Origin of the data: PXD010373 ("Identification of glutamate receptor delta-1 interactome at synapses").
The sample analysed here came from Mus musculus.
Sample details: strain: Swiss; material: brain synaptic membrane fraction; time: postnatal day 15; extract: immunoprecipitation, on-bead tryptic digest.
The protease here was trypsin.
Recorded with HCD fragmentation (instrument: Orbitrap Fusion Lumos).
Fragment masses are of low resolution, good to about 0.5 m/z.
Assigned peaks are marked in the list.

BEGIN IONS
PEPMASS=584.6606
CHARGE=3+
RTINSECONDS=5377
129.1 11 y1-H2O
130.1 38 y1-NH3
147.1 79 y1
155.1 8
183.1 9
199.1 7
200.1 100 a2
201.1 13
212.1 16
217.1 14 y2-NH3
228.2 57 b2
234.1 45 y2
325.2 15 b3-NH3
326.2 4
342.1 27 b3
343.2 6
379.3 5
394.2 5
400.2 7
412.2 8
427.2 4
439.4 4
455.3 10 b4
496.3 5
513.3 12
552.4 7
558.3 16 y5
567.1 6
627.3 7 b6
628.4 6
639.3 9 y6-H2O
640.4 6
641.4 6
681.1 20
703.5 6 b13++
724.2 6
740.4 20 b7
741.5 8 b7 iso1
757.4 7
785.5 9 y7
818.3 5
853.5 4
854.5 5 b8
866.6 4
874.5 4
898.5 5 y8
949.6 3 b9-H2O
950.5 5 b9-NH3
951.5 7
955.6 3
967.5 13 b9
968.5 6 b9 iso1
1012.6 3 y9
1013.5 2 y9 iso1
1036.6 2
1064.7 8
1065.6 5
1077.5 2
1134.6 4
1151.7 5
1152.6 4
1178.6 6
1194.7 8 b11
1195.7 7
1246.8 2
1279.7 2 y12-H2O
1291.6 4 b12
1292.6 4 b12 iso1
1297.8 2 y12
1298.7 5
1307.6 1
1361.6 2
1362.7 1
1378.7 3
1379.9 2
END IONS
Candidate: NINIGDLNIKVPNLSQ, very high
Formula: C76H130N22O25
Bond coverage: 12 of 15
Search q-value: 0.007
Protein's organism: Mus musculus
Neutral mass: 1750.960 Da
Specificity: one end was not made by the enzyme
Residues the ladder does not order: N1-I2, G5-D6, K10-V11